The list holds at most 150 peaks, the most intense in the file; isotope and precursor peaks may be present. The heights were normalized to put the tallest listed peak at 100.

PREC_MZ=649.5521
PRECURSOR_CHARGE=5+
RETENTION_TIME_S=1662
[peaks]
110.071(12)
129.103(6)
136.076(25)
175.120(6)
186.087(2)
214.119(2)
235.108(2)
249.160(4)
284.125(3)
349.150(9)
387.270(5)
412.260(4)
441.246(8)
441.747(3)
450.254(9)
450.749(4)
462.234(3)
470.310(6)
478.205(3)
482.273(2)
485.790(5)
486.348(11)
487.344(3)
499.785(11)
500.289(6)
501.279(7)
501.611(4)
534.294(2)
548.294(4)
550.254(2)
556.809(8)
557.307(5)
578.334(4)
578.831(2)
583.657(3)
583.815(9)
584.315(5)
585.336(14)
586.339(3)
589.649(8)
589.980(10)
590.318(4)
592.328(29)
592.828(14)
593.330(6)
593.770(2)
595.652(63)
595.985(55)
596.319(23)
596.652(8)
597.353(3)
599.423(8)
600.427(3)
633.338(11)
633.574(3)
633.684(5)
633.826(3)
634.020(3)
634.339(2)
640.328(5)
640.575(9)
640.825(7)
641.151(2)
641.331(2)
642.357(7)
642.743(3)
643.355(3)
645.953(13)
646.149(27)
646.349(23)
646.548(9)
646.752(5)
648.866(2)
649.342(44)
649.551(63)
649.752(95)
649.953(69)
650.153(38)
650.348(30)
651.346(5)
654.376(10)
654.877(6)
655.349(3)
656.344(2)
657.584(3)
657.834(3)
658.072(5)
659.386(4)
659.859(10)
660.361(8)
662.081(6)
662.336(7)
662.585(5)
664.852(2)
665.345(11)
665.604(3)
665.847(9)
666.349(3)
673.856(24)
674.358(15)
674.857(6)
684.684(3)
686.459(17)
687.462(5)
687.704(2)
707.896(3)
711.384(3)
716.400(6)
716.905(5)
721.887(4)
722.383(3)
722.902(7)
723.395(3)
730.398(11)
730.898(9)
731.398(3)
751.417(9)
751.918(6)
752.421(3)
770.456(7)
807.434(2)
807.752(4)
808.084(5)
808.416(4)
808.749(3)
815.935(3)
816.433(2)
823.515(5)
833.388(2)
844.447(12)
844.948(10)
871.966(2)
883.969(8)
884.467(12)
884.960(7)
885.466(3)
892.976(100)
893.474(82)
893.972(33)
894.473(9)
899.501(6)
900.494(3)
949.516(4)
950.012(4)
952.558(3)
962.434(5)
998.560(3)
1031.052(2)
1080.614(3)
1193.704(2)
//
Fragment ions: y1 +R 175.120, y3 +LV 387.270, y4 +V 486.348, y5 +I 599.423, y6 +S 686.459, y7 +H 823.515, y7²⁺ 412.260, y8 +E 952.558, y9 +Q 1080.614, y10 +L 1193.704, y10²⁺ 597.353, y11²⁺ +N 654.376, y12²⁺ +H 722.902, y12³⁺ 482.273, y13²⁺ +G 751.417, y13³⁺ 501.279, y14²⁺ +E 815.935, y15²⁺ +G 844.447, y16²⁺ +P 892.976, y16³⁺ 595.652, y17²⁺ +I 949.516, y17³⁺ 633.338, y18²⁺ +Y 1031.052, y18³⁺ 687.704, y19³⁺ +A 711.384, b4 470.310, b5 +N[Deamidated] 585.336, b6 +G 642.357, b7 +K 770.456, b8 +E 899.501, b8²⁺ 450.254, b9 +V 998.560, b9²⁺ 499.785, b10²⁺ +N 556.809, b11²⁺ +A 592.328, b12²⁺ +Y 673.856, b13²⁺ +I 730.398, b15²⁺ +PG 807.434, b16²⁺ +E 871.966, b22³⁺ 807.752, y16-H2O²⁺ 883.969, y16-NH3²⁺ 884.467, b8-H2O²⁺ 441.246, b10-NH3²⁺ 548.294, b11-NH3²⁺ 583.815, b12-H2O²⁺ 664.852, b12-NH3²⁺ 665.345, b13-NH3²⁺ 721.887, prec-H2O⁵⁺ 645.953, prec-NH3⁵⁺ 646.149, prec⁵⁺ 649.551, int. NA 186.087, int. VN 214.119, int. AY 235.108, int. PGE 284.125, int. NAY 349.150, int. NAYI 462.234, int. PGEGH 478.205, imm. H 110.071, imm. Y 136.076, b8-H2O²⁺ 13C 441.747, b9²⁺ 13C 500.289, y13³⁺ 13C 501.611, b10²⁺ 13C 557.307, b11-NH3²⁺ 13C 584.315, b5 13C 586.339, b11²⁺ 13C 592.828, b11²⁺ 13C2 593.330, y16³⁺ 13C 595.985, y16³⁺ 13C2 596.319, y16³⁺ 13C3 596.652, y5 13C 600.427, b6 13C 643.355, prec-NH3⁵⁺ 13C 646.349, prec-NH3⁵⁺ 13C2 646.548, prec-NH3⁵⁺ 13C3 646.752, prec⁵⁺ 13C 649.752, prec⁵⁺ 13C2 649.953, prec⁵⁺ 13C3 650.153, y11²⁺ 13C 654.877, b12-NH3²⁺ 13C 665.847, b12-NH3²⁺ 13C2 666.349, b12²⁺ 13C 674.358, b12²⁺ 13C2 674.857, y6 13C 687.462, b13-NH3²⁺ 13C 722.383, b13²⁺ 13C 730.898, b13²⁺ 13C2 731.398, y13²⁺ 13C 751.918, y13²⁺ 13C2 752.421, b22³⁺ 13C 808.084, b22³⁺ 13C2 808.416, b22³⁺ 13C3 808.749, y14²⁺ 13C 816.433, y15²⁺ 13C 844.948, y16²⁺ 13C 893.474, y16²⁺ 13C2 893.972, y16²⁺ 13C3 894.473, y17²⁺ 13C 950.012
Leading candidate: VRLTN[Deamidated]GKEVNAYIPGEGHNLQEHSIVLVR (almost certain, 98%)
PTMs: deamidation on N5
Chemical formula: C142H231N43O44
Calculated mass: 3242.7160 Da
Error: +2.5 ppm
Intensity explained: 82%
Bonds covered: 24 of 28
Protein's organism: Cellulophaga lytica
Precursor neutral mass: 3242.724 Da
Residues whose order the peaks leave open: V1-T4, L27-V28

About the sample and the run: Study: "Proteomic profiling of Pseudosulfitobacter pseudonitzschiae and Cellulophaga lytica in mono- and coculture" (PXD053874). The study covers Cellulophaga lytica and Pseudosulfitobacter pseudonitzschiae. Recorded for this sample: material: cells from agar colonies; medium: RMAR agar (1.2% agar). The proteins had been digested by trypsin. Fragmentation by HCD; spectra measured on Orbitrap Exploris 480.